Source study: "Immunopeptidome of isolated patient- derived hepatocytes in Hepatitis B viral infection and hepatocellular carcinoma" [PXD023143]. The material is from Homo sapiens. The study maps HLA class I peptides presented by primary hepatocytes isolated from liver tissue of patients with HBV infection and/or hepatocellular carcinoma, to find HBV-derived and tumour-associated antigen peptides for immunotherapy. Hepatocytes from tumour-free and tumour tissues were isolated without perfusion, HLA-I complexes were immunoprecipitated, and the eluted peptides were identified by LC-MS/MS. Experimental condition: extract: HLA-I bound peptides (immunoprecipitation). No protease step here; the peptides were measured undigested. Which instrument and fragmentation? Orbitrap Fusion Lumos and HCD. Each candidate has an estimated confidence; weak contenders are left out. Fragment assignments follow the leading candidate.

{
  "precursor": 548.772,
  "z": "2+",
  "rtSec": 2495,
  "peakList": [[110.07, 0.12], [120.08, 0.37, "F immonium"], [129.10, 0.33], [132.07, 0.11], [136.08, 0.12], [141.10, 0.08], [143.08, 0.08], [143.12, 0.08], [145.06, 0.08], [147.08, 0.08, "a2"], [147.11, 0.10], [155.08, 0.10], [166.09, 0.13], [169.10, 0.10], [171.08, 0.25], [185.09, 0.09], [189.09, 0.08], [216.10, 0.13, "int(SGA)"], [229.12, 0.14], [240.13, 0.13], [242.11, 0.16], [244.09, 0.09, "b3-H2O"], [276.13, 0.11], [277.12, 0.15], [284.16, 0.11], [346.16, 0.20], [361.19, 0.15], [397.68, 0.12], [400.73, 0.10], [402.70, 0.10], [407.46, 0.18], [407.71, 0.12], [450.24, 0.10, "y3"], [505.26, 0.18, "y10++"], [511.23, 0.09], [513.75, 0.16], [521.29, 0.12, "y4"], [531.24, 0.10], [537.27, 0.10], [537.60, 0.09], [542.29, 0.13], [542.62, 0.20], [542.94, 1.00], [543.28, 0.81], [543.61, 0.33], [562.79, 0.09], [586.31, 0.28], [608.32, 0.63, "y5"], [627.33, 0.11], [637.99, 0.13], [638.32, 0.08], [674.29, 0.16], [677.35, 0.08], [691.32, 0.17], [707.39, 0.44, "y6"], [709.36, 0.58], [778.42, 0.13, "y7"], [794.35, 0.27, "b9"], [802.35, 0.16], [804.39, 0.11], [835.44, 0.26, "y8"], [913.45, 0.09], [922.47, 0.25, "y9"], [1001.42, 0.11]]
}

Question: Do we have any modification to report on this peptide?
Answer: No modification to report.

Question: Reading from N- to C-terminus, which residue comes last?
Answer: Arginine, R.

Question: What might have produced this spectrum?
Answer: SSSGAVSAFQR
Certainty: high, 99%

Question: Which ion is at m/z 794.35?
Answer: m/z 794.35 is b9: the first 9 residues (SSSGAVSAF), charge 1+.

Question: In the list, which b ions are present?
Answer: b9.